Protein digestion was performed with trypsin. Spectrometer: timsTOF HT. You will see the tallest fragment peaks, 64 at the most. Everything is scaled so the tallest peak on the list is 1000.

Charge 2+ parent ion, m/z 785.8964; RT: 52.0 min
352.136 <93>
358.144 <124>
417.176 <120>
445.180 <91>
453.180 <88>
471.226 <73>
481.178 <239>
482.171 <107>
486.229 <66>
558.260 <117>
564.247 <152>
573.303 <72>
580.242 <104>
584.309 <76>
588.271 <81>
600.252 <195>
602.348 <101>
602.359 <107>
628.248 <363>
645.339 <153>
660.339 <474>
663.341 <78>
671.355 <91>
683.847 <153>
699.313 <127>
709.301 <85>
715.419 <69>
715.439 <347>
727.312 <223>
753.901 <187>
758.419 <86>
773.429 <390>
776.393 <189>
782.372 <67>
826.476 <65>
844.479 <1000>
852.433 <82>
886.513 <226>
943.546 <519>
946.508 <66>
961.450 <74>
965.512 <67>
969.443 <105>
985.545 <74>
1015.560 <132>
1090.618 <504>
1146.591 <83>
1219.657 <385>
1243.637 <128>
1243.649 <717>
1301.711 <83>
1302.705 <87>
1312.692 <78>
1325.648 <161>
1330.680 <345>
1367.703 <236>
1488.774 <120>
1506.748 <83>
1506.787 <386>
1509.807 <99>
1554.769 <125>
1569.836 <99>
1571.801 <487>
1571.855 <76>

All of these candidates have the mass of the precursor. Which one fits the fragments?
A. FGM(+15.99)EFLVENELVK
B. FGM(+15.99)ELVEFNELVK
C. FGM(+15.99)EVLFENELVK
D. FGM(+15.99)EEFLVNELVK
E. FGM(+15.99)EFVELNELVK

E fits best. For the b and y ions, the match counts are 9 for A, 7 for B, 8 for C, 7 for D and 12 for E.

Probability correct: 0.99
What each peak is:
y7	844.48
y8	943.55
y9	1090.62
y10	1219.66
b5	628.25
y6	715.44
b4	481.18
b6	727.31
a5	600.25
precursor-64^2	753.90
y11^2	683.85
b5-64	564.25
b4-64	417.18
b8	969.44
y5	602.35
b3	352.14
a4	453.18
y11-64	1302.71
b6-18	709.30
y7-18	826.48